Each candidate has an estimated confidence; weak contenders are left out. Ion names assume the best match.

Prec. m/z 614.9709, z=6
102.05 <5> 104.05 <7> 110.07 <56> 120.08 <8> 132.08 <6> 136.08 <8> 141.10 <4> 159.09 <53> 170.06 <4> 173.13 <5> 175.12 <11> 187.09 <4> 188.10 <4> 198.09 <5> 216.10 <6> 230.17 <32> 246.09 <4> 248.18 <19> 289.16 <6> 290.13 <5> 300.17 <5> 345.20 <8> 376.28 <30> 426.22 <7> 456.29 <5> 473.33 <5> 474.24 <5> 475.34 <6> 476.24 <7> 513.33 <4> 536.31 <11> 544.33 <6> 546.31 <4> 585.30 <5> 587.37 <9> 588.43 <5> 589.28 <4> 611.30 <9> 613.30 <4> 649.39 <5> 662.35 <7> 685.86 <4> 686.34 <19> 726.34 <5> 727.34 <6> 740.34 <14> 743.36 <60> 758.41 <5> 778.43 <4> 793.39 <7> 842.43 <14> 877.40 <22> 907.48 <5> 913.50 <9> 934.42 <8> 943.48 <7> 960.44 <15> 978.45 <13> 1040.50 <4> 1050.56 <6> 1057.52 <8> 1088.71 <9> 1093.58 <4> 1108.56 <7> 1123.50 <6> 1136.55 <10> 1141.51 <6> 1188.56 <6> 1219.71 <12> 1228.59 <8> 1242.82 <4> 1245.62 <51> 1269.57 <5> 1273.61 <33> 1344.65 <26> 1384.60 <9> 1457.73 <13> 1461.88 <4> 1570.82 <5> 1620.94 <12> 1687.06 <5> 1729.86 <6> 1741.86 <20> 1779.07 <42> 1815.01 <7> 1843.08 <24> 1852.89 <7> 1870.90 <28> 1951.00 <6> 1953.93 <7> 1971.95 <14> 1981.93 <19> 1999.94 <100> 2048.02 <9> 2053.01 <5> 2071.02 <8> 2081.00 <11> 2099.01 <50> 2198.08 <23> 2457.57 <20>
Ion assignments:
imm E: 102.05
imm M: 104.05
imm H: 110.07
imm Y: 136.08
imm W: 159.09
y1: 175.12
NT-CO internal: 188.10
NT-H2O internal: 198.09
NT internal: 216.10
cleaved tag: 230.17
MN internal: 246.09
y2: 289.16
LW internal: 300.17
b1: 345.20
y3: 426.22
b2: 474.24
y4: 589.28
b3: 611.30
y5: 686.34
y6-NH3: 726.34
b4: 740.34
y6: 743.36
y7: 842.43
b5: 877.40
y8: 943.48
b6-H2O: 960.44
b6: 978.45
y9-NH3: 1040.50
y9: 1057.52
b7-H2O: 1123.50
b7: 1141.51
y10: 1188.56
b8: 1269.57
b9: 1384.60
b10: 1741.86
b11-H2O: 1852.89
b11: 1870.90
a12: 1971.95
b12-H2O: 1981.93
b12: 1999.94
a13: 2071.02
b13-H2O: 2081.00
b13: 2099.01
b14: 2198.08
Best candidate: [+229.1629]-DEHEHTYQDK[+229.1629]EEVVLWMNTVGPYHNR, probability 0.99
Error: -0.4 ppm; Explained intensity: 57%; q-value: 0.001; Protein: Transmembrane 9 superfamily member 3 (TM9SF3, Q9HD45); Position in protein: 29-54; Organism: Homo sapiens; Measured neutral mass: 3683.782 Da; Termini: one end was not made by the enzyme; Residues the ladder does not order: L15-W16

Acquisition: This one is from Homo sapiens. Protease: trypsin. Source instrument: Q Exactive HF-X. Peaks come from MaxQuant's processed lists, in which most multiply charged fragments are given as 1+.